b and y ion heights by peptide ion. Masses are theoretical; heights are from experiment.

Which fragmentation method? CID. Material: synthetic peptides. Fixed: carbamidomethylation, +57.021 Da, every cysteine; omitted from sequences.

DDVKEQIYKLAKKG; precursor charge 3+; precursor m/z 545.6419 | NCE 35
```
<peak mz="204.134" i="125"/> "y(2)"
<peak mz="231.061" i="75"/> "b(2)"
<peak mz="258.679" i="50"/> "y(5)++"
<peak mz="294.137" i="25"/> "b(5)++"
<peak mz="322.726" i="50"/> "y(6)++"
<peak mz="330.130" i="25"/> "b(3)"
<peak mz="332.229" i="25"/> "y(3)"
<peak mz="403.266" i="100"/> "y(4)"
<peak mz="404.258" i="150"/> "y(7)++"
<peak mz="458.225" i="25"/> "b(4)"
<peak mz="460.800" i="50"/> "y(8)++"
<peak mz="516.350" i="425"/> "y(5)"
<peak mz="524.829" i="75"/> "y(9)++"
<peak mz="560.288" i="50"/> "b(9)++"
<peak mz="587.267" i="100"/> "b(5)"
<peak mz="589.351" i="500"/> "y(10)++"
<peak mz="616.830" i="125"/> "b(10)++"
<peak mz="644.445" i="275"/> "y(6)"
<peak mz="652.348" i="175"/> "b(11)++"
<peak mz="653.398" i="1000"/> "y(11)++"
<peak mz="702.932" i="425"/> "y(12)++"
<peak mz="715.326" i="150"/> "b(6)"
<peak mz="716.396" i="475"/> "b(12)++"
<peak mz="760.446" i="50"/> "y(13)++"
<peak mz="807.509" i="125"/> "y(7)"
<peak mz="828.410" i="150"/> "b(7)"
<peak mz="991.473" i="75"/> "b(8)"
<peak mz="1303.689" i="25"/> "b(11)"
```

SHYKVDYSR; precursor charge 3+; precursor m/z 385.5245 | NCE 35
```
<peak mz="175.119" i="40"/> "y(1)"
<peak mz="213.111" i="20"/> "y(3)++"
<peak mz="225.098" i="590"/> "b(2)"
<peak mz="258.632" i="20"/> "b(4)++"
<peak mz="262.151" i="100"/> "y(2)"
<peak mz="270.624" i="10"/> "y(4)++"
<peak mz="308.166" i="170"/> "b(5)++"
<peak mz="320.158" i="30"/> "y(5)++"
<peak mz="365.680" i="260"/> "b(6)++"
<peak mz="388.162" i="20"/> "b(3)"
<peak mz="425.214" i="480"/> "y(3)"
<peak mz="447.211" i="30"/> "b(7)++"
<peak mz="465.738" i="1000"/> "y(7)++"
<peak mz="490.727" i="20"/> "b(8)++"
<peak mz="516.257" i="60"/> "b(4)"
<peak mz="534.267" i="80"/> "y(8)++"
<peak mz="540.241" i="350"/> "y(4)"
<peak mz="615.325" i="10"/> "b(5)"
<peak mz="639.310" i="280"/> "y(5)"
```

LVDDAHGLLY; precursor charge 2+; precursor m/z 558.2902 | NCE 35
```
<peak mz="182.081" i="250"/> "y(1)"
<peak mz="213.160" i="130"/> "b(2)"
<peak mz="295.165" i="230"/> "y(2)"
<peak mz="328.187" i="30"/> "b(3)"
<peak mz="411.211" i="30"/> "b(8)++"
<peak mz="443.214" i="30"/> "b(4)"
<peak mz="452.214" i="10"/> "y(8)++"
<peak mz="465.271" i="10"/> "y(4)"
<peak mz="467.753" i="300"/> "b(9)++"
<peak mz="602.330" i="20"/> "y(5)"
<peak mz="651.310" i="40"/> "b(6)"
<peak mz="673.367" i="40"/> "y(6)"
<peak mz="788.394" i="50"/> "y(7)"
<peak mz="821.415" i="440"/> "b(8)"
<peak mz="903.421" i="770"/> "y(8)"
<peak mz="934.499" i="1000"/> "b(9)"
<peak mz="1002.489" i="30"/> "y(9)"
```

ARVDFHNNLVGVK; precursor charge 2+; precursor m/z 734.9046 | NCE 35
```
<peak mz="228.146" i="20"/> "b(2)"
<peak mz="246.181" i="10"/> "y(2)"
<peak mz="303.203" i="110"/> "y(3)"
<peak mz="327.214" i="20"/> "b(3)"
<peak mz="363.688" i="10"/> "b(6)++"
<peak mz="402.271" i="70"/> "y(4)"
<peak mz="420.709" i="20"/> "b(7)++"
<peak mz="440.754" i="20"/> "y(8)++"
<peak mz="442.241" i="270"/> "b(4)"
<peak mz="477.731" i="240"/> "b(8)++"
<peak mz="514.288" i="10"/> "y(9)++"
<peak mz="515.355" i="30"/> "y(5)"
<peak mz="534.273" i="280"/> "b(9)++"
<peak mz="571.801" i="40"/> "y(10)++"
<peak mz="583.807" i="190"/> "b(10)++"
<peak mz="589.309" i="120"/> "b(5)"
<peak mz="612.318" i="540"/> "b(11)++"
<peak mz="621.336" i="30"/> "y(11)++"
<peak mz="629.398" i="70"/> "y(6)"
<peak mz="661.852" i="350"/> "b(12)++"
<peak mz="699.386" i="120"/> "y(12)++"
<peak mz="726.368" i="1000"/> "b(6)"
<peak mz="743.441" i="30"/> "y(7)"
<peak mz="840.411" i="40"/> "b(7)"
<peak mz="880.500" i="60"/> "y(8)"
<peak mz="954.454" i="40"/> "b(8)"
<peak mz="1027.568" i="200"/> "y(9)"
<peak mz="1067.538" i="100"/> "b(9)"
<peak mz="1166.607" i="220"/> "b(10)"
<peak mz="1223.628" i="50"/> "b(11)"
<peak mz="1241.664" i="20"/> "y(11)"
<peak mz="1322.696" i="50"/> "b(12)"
```

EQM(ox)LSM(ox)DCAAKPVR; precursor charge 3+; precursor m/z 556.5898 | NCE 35
```
<peak mz="371.240" i="20"/> "y(3)"
<peak mz="401.224" i="30"/> "y(7)++"
<peak mz="458.737" i="70"/> "y(8)++"
<peak mz="532.255" i="310"/> "y(9)++"
<peak mz="575.771" i="1000"/> "y(10)++"
<peak mz="632.313" i="370"/> "y(11)++"
<peak mz="705.831" i="160"/> "y(12)++"
```

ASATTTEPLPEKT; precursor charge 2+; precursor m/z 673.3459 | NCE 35
```
<peak mz="248.160" i="60"/> "y(2)"
<peak mz="331.161" i="30"/> "b(4)"
<peak mz="377.203" i="10"/> "y(3)"
<peak mz="432.209" i="20"/> "b(5)"
<peak mz="474.256" i="1000"/> "y(4)"
<peak mz="533.257" i="50"/> "b(6)"
<peak mz="558.793" i="60"/> "y(10)++"
<peak mz="587.340" i="10"/> "y(5)"
<peak mz="594.311" i="110"/> "y(11)++"
<peak mz="613.817" i="60"/> "b(12)++"
<peak mz="637.827" i="20"/> "y(12)++"
<peak mz="662.299" i="100"/> "b(7)"
<peak mz="684.393" i="360"/> "y(6)"
<peak mz="759.352" i="10"/> "b(8)"
<peak mz="813.435" i="120"/> "y(7)"
<peak mz="872.436" i="790"/> "b(9)"
<peak mz="914.483" i="180"/> "y(8)"
<peak mz="969.489" i="30"/> "b(10)"
<peak mz="1015.531" i="150"/> "y(9)"
<peak mz="1098.531" i="190"/> "b(11)"
<peak mz="1116.578" i="80"/> "y(10)"
<peak mz="1187.615" i="20"/> "y(11)"
<peak mz="1226.626" i="10"/> "b(12)"
```

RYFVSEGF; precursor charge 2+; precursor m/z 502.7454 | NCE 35
```
<peak mz="166.086" i="480"/> "y(1)"
<peak mz="223.108" i="540"/> "y(2)"
<peak mz="320.172" i="60"/> "b(2)"
<peak mz="327.174" i="10"/> "b(5)++"
<peak mz="352.150" i="170"/> "y(3)"
<peak mz="391.695" i="30"/> "b(6)++"
<peak mz="420.206" i="640"/> "b(7)++"
<peak mz="439.182" i="620"/> "y(4)"
<peak mz="467.240" i="180"/> "b(3)"
<peak mz="538.251" i="120"/> "y(5)"
<peak mz="566.309" i="880"/> "b(4)"
<peak mz="653.341" i="390"/> "b(5)"
<peak mz="685.319" i="40"/> "y(6)"
<peak mz="782.383" i="950"/> "b(6)"
<peak mz="839.405" i="1000"/> "b(7)"
```

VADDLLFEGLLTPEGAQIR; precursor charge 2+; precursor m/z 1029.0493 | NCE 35
```
<peak mz="416.262" i="30"/> "y(3)"
<peak mz="544.320" i="60"/> "y(5)"
<peak mz="627.335" i="30"/> "b(6)"
<peak mz="673.363" i="20"/> "y(6)"
<peak mz="770.416" i="1000"/> "y(7)"
<peak mz="772.428" i="60"/> "y(14)++"
<peak mz="774.403" i="40"/> "b(7)"
<peak mz="871.463" i="630"/> "y(8)"
<peak mz="886.483" i="10"/> "y(16)++"
<peak mz="903.446" i="80"/> "b(8)"
<peak mz="943.997" i="10"/> "y(17)++"
<peak mz="960.467" i="30"/> "b(9)"
<peak mz="984.547" i="220"/> "y(9)"
<peak mz="1073.551" i="170"/> "b(10)"
<peak mz="1097.631" i="50"/> "y(10)"
<peak mz="1154.653" i="170"/> "y(11)"
<peak mz="1186.635" i="280"/> "b(11)"
<peak mz="1283.695" i="70"/> "y(12)"
<peak mz="1287.683" i="190"/> "b(12)"
<peak mz="1430.764" i="60"/> "y(13)"
<peak mz="1513.778" i="10"/> "b(14)"
<peak mz="1543.848" i="20"/> "y(14)"
```